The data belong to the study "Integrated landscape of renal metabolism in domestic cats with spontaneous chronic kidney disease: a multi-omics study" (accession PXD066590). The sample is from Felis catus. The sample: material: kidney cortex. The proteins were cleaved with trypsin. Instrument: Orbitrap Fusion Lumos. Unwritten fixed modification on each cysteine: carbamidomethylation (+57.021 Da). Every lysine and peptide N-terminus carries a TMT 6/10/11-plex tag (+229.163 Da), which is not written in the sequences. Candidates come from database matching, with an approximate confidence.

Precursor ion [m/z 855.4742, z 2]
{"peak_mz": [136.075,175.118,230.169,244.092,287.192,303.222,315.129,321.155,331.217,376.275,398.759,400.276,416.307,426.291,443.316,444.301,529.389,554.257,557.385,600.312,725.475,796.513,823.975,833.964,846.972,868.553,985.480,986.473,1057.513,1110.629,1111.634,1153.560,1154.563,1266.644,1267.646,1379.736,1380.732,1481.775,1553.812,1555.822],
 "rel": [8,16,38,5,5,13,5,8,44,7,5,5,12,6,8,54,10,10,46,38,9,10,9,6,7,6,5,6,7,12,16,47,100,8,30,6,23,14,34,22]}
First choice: TILPAAAQDVYYR - 0.99
Modified residues: only the fixed ones
Elemental formula: C76[13C]4H125N18[15N]O22
Calculated monoisotopic mass: 1708.9351 Da
Error: -0.7 ppm
Matched intensity: 59%
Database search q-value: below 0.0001
Neutral mass: 1708.934 Da
Order not fixed by the main ion series: P4-A5, A7-D9, V10-Y12
Explained peaks: 444.301 b2, 1153.560 y10, 557.385 b3, 331.217 b1, 600.312 y4, 230.169 intact tag, 175.118 y1, 1111.634 b9 isotope, 303.222 a1, 416.307 a2, 1110.629 b9, 554.257 internal PAAAQD, 796.513 b6, 529.389 a3, 725.475 b5, 321.155 y2-NH3, 136.075 imm. Y, 1266.644 y11, 426.291 b2-H2O, 1379.736 y12, 315.129 internal AQD, 244.092 internal QD, 985.480 y8